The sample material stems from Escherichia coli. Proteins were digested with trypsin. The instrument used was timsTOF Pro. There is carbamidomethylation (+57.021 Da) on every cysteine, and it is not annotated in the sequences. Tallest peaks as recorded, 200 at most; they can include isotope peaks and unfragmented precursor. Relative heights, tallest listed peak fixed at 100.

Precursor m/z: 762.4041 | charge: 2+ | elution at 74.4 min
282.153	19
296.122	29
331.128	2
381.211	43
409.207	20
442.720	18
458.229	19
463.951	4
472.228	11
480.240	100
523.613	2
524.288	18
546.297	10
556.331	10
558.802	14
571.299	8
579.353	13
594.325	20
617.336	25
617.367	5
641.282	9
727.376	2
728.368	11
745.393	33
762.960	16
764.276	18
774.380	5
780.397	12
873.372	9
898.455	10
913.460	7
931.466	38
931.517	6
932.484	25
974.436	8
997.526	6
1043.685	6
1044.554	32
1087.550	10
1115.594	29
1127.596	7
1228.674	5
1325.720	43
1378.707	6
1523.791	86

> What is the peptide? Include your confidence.
[Gln->pyro-Glu]-QSPLALWQAHYVK, probability 99%

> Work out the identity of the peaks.
546.30 → y4
617.34 → y5
745.39 → y6
931.47 → y7
1044.55 → y8
1115.59 → y9
1228.67 → y10
1325.72 → y11
296.12 → b3
409.21 → b4
480.24 → b5
728.37 → y6-NH3
381.21 → a4
1523.79 → prec

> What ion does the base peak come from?
m/z 480.240 corresponds to b5, i.e. the first 5 residues (QSPLA), charge 1+.